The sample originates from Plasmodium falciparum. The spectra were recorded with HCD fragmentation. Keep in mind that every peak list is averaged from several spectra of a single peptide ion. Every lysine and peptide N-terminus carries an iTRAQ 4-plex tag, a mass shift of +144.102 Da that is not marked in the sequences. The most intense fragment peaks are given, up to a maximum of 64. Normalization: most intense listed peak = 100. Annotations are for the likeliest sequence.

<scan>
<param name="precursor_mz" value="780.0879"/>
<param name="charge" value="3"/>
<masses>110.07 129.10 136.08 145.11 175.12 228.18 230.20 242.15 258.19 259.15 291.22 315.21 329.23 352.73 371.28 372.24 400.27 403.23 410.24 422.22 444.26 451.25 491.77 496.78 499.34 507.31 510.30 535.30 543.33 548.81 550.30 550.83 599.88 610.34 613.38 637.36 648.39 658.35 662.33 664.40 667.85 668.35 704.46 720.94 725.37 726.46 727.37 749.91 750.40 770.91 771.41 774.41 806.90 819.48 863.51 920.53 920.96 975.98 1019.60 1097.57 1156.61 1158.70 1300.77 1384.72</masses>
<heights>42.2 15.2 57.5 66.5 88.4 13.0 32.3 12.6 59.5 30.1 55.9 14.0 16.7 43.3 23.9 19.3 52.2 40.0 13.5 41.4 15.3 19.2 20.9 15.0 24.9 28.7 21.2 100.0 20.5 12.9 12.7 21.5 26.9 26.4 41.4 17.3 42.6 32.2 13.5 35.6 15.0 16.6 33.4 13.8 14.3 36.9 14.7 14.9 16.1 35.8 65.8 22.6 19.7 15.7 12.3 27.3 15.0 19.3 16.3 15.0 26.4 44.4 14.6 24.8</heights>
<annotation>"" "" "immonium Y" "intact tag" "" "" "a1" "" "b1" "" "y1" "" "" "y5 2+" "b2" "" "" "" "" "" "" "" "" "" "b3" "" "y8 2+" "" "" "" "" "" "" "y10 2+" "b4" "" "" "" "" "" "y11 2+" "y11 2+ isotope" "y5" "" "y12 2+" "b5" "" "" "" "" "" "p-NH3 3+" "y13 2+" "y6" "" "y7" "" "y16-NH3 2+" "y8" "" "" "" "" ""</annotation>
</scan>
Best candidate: LIQNLYDDAEVTDSLGRK
Probability correct: 0.99
Modified residues: only the fixed ones | Formula: C96[13C]6H168N26[15N]2O34 | Calculated mass: 2337.2420 Da | Intensity explained: 38% | Bonds covered: 13 of 17 | Residues the ladder does not order: A9-E10, S14-R17